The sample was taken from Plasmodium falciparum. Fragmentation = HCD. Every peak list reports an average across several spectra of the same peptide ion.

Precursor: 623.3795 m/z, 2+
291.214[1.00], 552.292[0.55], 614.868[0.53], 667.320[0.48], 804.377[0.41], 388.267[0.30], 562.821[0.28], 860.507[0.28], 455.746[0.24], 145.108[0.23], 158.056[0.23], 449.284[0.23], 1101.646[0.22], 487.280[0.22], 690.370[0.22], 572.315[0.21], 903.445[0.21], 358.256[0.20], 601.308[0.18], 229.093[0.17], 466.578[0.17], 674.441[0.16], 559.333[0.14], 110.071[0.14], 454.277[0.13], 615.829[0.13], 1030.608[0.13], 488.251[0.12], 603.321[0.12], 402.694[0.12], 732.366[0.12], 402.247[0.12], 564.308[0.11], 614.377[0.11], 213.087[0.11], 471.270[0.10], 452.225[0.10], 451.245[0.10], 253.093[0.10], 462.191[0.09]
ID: (+144.10)-AGLGEINRK(+144.10), 0.99
Chemical formula: C48[13C]6H96N16[15N]2O15; Matched intensity: 34%; Bond coverage: 5 of 8
Explained peaks:
145.108: tag ion
291.214: y(1)
358.256: a(3)
402.247: y(5)^2
572.315: b(5)
614.377: precursor-H2O^2
614.868: precursor-NH3^2
674.441: y(4)
860.507: y(6)
1030.608: y(8)